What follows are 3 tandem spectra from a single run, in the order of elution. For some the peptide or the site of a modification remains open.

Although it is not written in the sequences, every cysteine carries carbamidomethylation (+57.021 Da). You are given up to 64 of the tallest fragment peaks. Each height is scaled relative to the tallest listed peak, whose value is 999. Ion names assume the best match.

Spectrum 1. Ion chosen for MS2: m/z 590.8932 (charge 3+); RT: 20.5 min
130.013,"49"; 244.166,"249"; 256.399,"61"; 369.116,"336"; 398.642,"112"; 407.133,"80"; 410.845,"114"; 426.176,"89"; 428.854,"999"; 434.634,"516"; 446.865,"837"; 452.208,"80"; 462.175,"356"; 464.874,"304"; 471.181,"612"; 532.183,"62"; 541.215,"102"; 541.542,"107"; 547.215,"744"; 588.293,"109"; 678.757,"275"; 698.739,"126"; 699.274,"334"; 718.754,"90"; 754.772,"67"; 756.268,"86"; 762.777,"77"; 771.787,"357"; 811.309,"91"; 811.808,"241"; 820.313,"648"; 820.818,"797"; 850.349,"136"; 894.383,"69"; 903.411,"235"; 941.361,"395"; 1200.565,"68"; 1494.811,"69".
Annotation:
* 244.166 = y2
* 903.411 = y7
* 452.208 = y7^2
* 678.757 = y11^2
* 771.787 = y13^2
* 820.313 = y14^2
* 547.215 = y14^3
* 762.777 = y13-18^2
* 811.309 = y14-18^2
* 811.808 = y14-17^2
* 820.818 = y14^2 M+1
Proposed peptide: MPGEGWGDPCELCPK and a calcium ion in place of two protons (+37.947 Da), position not fixed by the fragments
Match probability: 0.40
Other candidates: none found
Observed mass: 1769.658 Da

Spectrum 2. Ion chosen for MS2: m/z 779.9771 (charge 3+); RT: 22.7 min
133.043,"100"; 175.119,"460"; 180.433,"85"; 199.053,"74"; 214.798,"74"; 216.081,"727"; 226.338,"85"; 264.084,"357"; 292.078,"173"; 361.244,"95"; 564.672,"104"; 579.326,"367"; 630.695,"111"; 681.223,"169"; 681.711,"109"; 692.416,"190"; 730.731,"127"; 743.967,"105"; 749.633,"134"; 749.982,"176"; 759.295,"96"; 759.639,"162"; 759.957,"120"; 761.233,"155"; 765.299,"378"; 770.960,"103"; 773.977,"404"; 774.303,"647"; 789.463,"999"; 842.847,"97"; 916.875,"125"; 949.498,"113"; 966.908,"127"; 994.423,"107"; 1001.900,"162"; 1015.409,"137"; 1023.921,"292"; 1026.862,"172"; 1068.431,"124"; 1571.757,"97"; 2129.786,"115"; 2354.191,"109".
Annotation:
* 175.119 = y1
* 579.326 = y5
* 692.416 = y6
* 789.463 = y7
* 949.498 = y8
* 842.847 = y14^2
* 966.908 = y16^2
* 1023.921 = y17^2
* 292.078 = b2
* 1015.409 = y17-17^2
* 133.043 = a1
* 264.084 = a2
* 773.977 = precursor-18^3
* 774.303 = precursor-17^3
Proposed peptide: CMNTFGSYECTCPIGYALR with a calcium ion in place of two protons (+37.947 Da); the site is not settled
Match probability: 0.40
Other candidates: none found
Observed mass: 2336.909 Da

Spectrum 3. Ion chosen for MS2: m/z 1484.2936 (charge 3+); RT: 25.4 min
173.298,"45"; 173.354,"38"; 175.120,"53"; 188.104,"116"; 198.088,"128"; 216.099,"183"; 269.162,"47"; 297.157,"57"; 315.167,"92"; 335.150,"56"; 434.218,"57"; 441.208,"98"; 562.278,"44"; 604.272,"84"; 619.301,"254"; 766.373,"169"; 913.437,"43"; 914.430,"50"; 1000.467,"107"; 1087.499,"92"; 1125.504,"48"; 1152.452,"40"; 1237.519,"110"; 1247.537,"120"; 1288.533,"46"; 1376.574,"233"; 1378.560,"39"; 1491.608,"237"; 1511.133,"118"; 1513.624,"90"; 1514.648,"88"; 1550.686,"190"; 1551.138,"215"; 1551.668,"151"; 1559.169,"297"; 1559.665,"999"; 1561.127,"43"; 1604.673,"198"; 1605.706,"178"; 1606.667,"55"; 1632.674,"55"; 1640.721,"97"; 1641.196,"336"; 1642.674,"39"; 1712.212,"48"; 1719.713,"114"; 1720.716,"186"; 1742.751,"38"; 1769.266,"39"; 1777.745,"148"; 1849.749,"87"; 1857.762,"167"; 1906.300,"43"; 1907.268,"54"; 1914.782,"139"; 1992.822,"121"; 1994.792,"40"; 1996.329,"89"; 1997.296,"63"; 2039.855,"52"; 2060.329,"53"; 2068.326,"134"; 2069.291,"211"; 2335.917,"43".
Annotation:
* 175.120 = y1
* 335.150 = y2
* 434.218 = y3
* 562.278 = y4
* 619.301 = y5
* 766.373 = y6
* 913.437 = y7
* 1000.467 = y8
* 1087.499 = y9
* 1247.537 = y10
* 1376.574 = y11
* 1491.608 = y12
* 1604.673 = y13
* 1719.713 = y14
* 1992.822 = y16
* 1511.133 = y25^2
* 1559.665 = y26^2
* 1641.196 = y27^2
* 1777.745 = y29^2
* 1857.762 = y30^2
* 1914.782 = y31^2
* 1996.329 = y32^2
* 2039.855 = y33^2
* 2068.326 = y34^2
* 216.099 = b2
* 315.167 = b3
* 1551.138 = y26-17^2
* 1632.674 = y27-17^2
* 1712.212 = y28-18^2
* 198.088 = b2-18
* 297.157 = b3-18
* 441.208 = b5-18
* 604.272 = b6-18
* 1152.452 = b10-17
* 1907.268 = b32-18^2
* 188.104 = a2
* 1720.716 = y14 M+1
Proposed peptide: NTVGSYNCLCYPGFELTHN[Deamidated]NDCLDIDECSSFFGQVCR via the M+1 peak
Match probability: 0.55
Other candidates: NTVGSYNCLCYPGFELTHNN[Deamidated]DCLDIDECSSFFGQVCR via the M+1 peak (0.35)
Observed mass: 4449.859 Da (M+1 peak)

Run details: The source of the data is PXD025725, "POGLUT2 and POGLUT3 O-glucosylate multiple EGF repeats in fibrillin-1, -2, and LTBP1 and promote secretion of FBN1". Material from Homo sapiens was analysed. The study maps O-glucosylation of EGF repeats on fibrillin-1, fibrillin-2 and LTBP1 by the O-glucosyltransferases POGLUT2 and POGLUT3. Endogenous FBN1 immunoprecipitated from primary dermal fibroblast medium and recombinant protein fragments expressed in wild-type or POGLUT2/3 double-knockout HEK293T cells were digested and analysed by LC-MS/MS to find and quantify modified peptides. Sample details: strain: HEK293T; material: recombinant protein purified from conditioned medium; genotype: wild type; protein: FBN2 C-terminal fragment. The peptides result from digestion with trypsin. Acquisition: HCD on Q Exactive.